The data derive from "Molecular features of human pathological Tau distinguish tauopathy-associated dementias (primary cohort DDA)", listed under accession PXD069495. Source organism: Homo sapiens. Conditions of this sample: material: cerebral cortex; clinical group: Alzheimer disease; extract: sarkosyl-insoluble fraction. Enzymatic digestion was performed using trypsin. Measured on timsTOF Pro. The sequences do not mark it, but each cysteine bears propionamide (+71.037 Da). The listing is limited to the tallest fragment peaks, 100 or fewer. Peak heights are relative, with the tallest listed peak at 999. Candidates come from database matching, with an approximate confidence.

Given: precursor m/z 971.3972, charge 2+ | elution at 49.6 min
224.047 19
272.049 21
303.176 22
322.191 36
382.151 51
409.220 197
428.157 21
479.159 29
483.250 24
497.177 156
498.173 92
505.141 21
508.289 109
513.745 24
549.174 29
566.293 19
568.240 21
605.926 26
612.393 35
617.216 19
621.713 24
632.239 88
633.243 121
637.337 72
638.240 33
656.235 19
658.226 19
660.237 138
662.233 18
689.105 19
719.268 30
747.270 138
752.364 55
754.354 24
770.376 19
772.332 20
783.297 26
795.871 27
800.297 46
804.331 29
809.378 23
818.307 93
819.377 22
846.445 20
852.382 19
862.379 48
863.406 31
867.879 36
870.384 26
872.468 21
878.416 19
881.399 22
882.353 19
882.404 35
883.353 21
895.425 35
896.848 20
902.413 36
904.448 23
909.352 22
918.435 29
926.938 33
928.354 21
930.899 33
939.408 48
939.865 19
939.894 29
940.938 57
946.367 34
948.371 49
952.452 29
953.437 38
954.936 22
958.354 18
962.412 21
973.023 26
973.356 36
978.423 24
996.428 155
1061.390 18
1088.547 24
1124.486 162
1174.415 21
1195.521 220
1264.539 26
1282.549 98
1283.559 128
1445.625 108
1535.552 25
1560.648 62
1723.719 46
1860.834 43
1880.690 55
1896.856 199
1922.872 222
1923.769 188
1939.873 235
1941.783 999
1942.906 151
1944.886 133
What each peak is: y2 322.191, b3 382.151, y3 409.220, b4-H2O 479.159, b4 497.177, y4 508.289, a5 632.239, y5 637.337, b5 660.237, b6 747.270, y6 752.364, b7-H2O 800.297, b7 818.307, y7-H2O 863.406, y7 881.399, b8-H2O 928.354, b8 946.367, y8-H2O 978.423, y8 996.428, b9 1061.390, y9 1124.486, y10 1195.521, y11-H2O 1264.539, y11 1282.549, y11 iso1 1283.559, y12 1445.625, y13 1560.648, y14 1723.719, p 1941.783
First choice: AM[Oxidation]YDYSAQDEDEVSFR
Est. probability: 99%
Molecular formula: C82H116N20O33S
Monoisotopic mass: 1940.7734 Da
Cleavages seen: 13 of 15
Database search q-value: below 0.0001
Protein: Nebulette (NEBL, O76041)
Location: 961-976
Taxon: Homo sapiens
Precursor neutral mass: 1940.780 Da